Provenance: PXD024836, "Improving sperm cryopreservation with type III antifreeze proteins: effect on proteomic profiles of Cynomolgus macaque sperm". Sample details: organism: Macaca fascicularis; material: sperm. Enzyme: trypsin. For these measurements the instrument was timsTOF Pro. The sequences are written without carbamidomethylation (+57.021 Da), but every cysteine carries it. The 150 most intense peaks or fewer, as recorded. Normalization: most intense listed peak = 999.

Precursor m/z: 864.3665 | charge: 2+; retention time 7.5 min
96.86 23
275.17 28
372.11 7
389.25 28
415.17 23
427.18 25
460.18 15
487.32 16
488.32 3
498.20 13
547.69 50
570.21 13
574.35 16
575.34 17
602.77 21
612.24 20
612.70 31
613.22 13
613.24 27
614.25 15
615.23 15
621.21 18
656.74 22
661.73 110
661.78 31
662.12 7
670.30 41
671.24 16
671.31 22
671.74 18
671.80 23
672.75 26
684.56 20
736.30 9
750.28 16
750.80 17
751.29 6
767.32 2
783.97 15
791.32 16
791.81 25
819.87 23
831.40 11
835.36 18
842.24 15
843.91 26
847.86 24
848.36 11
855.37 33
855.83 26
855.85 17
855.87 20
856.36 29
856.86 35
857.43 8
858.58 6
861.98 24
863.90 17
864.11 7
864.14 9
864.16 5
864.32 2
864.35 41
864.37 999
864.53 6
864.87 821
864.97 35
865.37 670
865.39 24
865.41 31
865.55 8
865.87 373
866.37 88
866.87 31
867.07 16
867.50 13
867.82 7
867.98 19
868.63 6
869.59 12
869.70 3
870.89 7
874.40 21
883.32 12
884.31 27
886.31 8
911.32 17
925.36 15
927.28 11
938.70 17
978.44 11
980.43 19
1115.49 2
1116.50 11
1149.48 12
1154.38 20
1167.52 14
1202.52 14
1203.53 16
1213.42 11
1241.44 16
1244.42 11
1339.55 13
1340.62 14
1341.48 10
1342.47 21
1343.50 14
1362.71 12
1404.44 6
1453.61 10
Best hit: DLCHSHCDESVIQK, firm, 98%
Mass error: -12.6 ppm; Explained intensity: 63%; Backbone bonds with an ion: 8 of 13; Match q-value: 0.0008; Order not shown by the fragments: D1-C3, C7-E9, V11-I12
Matched peaks:
- 275.17: y2
- 487.32: y4
- 488.32: y4 iso1
- 574.35: y5
- 613.24: b5
- 621.21: b10^2
- 661.73: b11-H2O^2
- 661.78: y11-NH3^2
- 670.30: y11^2
- 750.28: b6
- 751.29: b6 iso1
- 791.32: b13^2
- 855.37: parent-H2O^2
- 855.85: parent-NH3^2
- 855.87: parent-H2O^2 iso1
- 856.36: parent-NH3^2 iso1
- 856.86: parent-NH3^2 iso2
- 864.37: parent^2
- 864.87: parent^2 iso1
- 865.37: parent^2 iso2
- 978.44: y8
- 1115.49: y9
- 1154.38: b9
- 1202.52: y10
- 1203.53: y10 iso1
- 1213.42: a10
- 1241.44: b10
- 1453.61: b12